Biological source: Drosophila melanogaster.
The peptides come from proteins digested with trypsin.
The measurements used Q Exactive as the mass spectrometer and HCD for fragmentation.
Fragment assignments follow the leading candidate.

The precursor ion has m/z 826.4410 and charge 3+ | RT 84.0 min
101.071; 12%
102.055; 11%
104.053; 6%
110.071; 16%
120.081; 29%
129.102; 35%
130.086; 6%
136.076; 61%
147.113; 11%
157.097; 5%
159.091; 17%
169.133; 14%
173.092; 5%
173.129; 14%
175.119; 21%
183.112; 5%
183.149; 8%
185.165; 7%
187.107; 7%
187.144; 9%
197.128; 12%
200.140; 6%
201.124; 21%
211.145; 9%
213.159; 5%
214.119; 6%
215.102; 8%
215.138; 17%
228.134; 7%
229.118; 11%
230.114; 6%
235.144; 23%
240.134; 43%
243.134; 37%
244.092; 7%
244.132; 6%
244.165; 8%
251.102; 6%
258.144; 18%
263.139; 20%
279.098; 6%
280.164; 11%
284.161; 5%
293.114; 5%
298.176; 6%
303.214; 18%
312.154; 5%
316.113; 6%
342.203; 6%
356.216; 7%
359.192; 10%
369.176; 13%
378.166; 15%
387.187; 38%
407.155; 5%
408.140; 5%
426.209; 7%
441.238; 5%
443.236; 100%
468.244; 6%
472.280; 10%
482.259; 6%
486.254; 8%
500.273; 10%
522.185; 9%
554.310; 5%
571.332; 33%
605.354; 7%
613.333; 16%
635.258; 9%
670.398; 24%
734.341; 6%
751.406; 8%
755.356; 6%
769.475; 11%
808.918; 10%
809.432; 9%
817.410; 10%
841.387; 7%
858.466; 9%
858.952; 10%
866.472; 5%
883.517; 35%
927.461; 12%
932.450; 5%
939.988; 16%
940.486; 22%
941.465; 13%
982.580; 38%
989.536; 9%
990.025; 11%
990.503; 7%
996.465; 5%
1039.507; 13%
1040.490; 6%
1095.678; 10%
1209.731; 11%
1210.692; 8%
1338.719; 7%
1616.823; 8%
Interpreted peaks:
- y1, 175.119
- y4, 443.236
- y5, 571.332
- y6, 670.398
- y7, 769.475
- y8, 883.517
- y9, 982.580
- y10, 1095.678
- y11++, 605.354
- y13++, 751.406
- y14, 1616.823
- y14++, 808.918
- y15++, 858.466
- y16++, 939.988
- y17++, 989.536
- b3, 258.144
- b4, 387.187
- b5, 500.273
- y4-NH3, 426.209
- y5-NH3, 554.310
- y8-NH3, 866.472
- b3-H2O, 240.134
- b4-H2O, 369.176
- b5-H2O, 482.259
- a4, 359.192
- a5, 472.280
- int. SL-CO, 173.129
- int. SL-H2O, 183.112
- int. IV-CO, 185.165
- int. VD-CO, 187.107
- int. NI-CO, 200.140
- int. SL, 201.124
- int. IV, 213.159
- int. VN, 214.119
- int. VD, 215.102
- int. LE-CO, 215.138
- int. NI, 228.134
- int. VY-CO, 235.144
- int. LE, 243.134
- int. EN, 244.092
- int. DY-CO, 251.102
- int. VY, 263.139
- int. DY, 279.098
- int. YE, 293.114
- int. EIV, 342.203
- int. LEI, 356.216
- int. YVD, 378.166
- int. YEN, 407.155
- int. DYE, 408.140
- int. DYEN, 522.185
- immonium E, 102.055
- immonium Y, 136.076
- y16++ isotope, 940.486
Suggested sequence: GSLEIVYVDYENIVNVVKPGNR
Confidence: 0.99
Modifications: none; Elemental formula: C111H177N29O35; Explained intensity: 64%; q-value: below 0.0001; Organism: Drosophila melanogaster